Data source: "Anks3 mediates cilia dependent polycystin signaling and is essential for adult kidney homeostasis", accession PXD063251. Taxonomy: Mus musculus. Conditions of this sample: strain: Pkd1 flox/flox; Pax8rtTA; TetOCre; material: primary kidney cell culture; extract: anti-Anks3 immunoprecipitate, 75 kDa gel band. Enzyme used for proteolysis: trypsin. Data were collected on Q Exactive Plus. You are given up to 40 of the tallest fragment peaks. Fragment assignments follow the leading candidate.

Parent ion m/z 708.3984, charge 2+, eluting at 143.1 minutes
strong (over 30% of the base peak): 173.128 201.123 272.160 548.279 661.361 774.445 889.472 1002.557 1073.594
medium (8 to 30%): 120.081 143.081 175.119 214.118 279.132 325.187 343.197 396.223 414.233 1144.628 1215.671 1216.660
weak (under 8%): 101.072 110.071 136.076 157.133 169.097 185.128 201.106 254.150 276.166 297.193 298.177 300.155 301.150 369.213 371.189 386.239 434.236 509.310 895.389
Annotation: 175.119 is y1, 276.166 is y2, 434.236 is y4, 548.279 is y5, 661.361 is y6, 774.445 is y7, 889.472 is y8, 1002.557 is y9, 1073.594 is y10, 1144.628 is y11, 1215.671 is y12, 201.123 is b2, 272.160 is b3, 343.197 is b4, 414.233 is b5, 254.150 is b3-H2O, 325.187 is b4-H2O, 396.223 is b5-H2O, 509.310 is b6-H2O, 173.128 is a2, 386.239 is a5, 143.081 is internal AA, 157.133 is internal LA-CO, 185.128 is internal LA, 214.118 is internal AAA, 300.155 is internal ALD, 371.189 is internal AALD
Peptide: SLAAALDILNSATR - confident
PTMs: none | Formula: C60H106N18O21 | Calculated mass: 1414.7780 Da | Explained intensity: 91% | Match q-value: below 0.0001 | Residues whose order the peaks leave open: S1-L2, S11-A12